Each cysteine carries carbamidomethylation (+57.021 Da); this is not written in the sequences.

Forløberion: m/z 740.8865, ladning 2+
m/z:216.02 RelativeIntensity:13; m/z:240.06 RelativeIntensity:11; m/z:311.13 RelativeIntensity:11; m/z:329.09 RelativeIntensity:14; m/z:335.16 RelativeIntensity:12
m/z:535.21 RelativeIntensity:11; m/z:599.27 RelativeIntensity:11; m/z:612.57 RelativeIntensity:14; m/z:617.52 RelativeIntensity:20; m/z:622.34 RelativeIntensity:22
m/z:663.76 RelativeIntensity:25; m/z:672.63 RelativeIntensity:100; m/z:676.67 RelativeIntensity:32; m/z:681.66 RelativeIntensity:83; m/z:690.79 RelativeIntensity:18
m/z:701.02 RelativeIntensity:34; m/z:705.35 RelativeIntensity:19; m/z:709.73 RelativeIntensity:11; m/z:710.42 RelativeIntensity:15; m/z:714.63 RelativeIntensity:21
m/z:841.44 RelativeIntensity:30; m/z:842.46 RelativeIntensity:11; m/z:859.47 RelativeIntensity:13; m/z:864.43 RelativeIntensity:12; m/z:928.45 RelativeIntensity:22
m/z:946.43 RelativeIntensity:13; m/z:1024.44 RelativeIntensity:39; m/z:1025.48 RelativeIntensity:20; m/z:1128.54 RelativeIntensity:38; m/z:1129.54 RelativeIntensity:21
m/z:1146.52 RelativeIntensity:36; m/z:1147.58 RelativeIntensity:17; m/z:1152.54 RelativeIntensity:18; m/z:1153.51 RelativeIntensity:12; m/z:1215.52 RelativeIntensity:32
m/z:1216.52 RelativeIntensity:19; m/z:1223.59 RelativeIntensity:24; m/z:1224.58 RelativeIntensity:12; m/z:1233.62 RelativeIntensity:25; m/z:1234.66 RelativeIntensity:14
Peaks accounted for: 335.16 y3 | 535.21 y5 | 622.34 y6 | 864.43 y8 | 1024.44 y9 | 1152.54 y10 | 1223.59 y11 | 612.57 y11++ | 676.67 y12++ | 329.09 b3 | 859.47 b7 | 946.43 b8 | 1146.52 b10 | 1233.62 b11 | 681.66 b12++ | 240.06 b2-H2O | 311.13 b3-H2O | 599.27 b5-H2O | 841.44 b7-H2O | 928.45 b8-H2O | 1128.54 b10-H2O | 1215.52 b11-H2O | 842.46 b7-H2O M+1 | 1025.48 y9 M+1 | 1147.58 b10 M+1 | 1153.51 y10 M+1 | 1224.58 y11 M+1 | 1234.66 b11 M+1
Candidate sequences: {"EKAKCELSSLSKT": "near certain, 99%"}
Molecular formula: C61H109N17O23S
Precursor error: -1.2 ppm
Cleavages seen: 10 of 12
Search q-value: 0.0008
Taxon: Schizosaccharomyces pombe
Neutral mass: 1479.758 Da
Order not fixed by the main ion series: E6-L7, S9-L10

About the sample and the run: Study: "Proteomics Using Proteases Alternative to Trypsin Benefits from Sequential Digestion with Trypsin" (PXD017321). The sample was taken from Schizosaccharomyces pombe OY26. Conditions of this sample: strain: oy26; material: whole cell lysate; extract: in-gel digest with AspN. enzyme=Asp-N. Measured on LTQ Orbitrap Elite (CID). Fragment masses are of low resolution, good to about 0.5 m/z.